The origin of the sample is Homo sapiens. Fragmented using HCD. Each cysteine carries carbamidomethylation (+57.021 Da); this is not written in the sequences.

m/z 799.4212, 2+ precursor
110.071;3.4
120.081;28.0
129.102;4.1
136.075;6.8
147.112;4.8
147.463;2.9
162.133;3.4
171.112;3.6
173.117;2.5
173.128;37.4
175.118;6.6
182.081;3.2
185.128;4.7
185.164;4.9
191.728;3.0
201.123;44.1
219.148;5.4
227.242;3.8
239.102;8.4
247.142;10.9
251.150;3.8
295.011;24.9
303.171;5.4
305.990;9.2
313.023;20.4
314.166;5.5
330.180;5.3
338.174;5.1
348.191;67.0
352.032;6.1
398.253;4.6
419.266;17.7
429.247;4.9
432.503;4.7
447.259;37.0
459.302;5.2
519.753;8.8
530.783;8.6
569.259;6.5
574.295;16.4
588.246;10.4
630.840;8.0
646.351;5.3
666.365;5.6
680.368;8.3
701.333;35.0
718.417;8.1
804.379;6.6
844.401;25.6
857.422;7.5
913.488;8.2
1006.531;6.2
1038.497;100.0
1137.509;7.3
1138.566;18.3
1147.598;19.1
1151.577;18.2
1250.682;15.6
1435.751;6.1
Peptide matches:
1. SLFVLPHTDHLVGY, 0.99
Elemental formula: C76H112N18O20
Calculated mass: 1596.8300 Da
Bonds covered: 9 of 13
Protein: Trafficking protein particle complex subunit 11 (TRAPPC11, Q7Z392)
Location: 171-184
Residues whose order the peaks leave open: S1-L2, P6-H7, T8-H10
Assigned peaks:
ion	m/z
y1	182.081
y2	239.102
y3	338.174
y7	804.379
y9	1038.497
y9(2+)	519.753
y10	1151.577
b2	201.123
b3	348.191
b4	447.259
b10	1147.598
b10(2+)	574.295
b11(2+)	630.840
b12(2+)	680.368
b3-18	330.180
b4-18	429.247
a2	173.128
a4	419.266
int(FV-28)	219.148
int(FV)	247.142
int(HL)	251.150
int(PHTDHL)	701.333
Imm-H	110.071
Imm-F	120.081
Imm-Y	136.075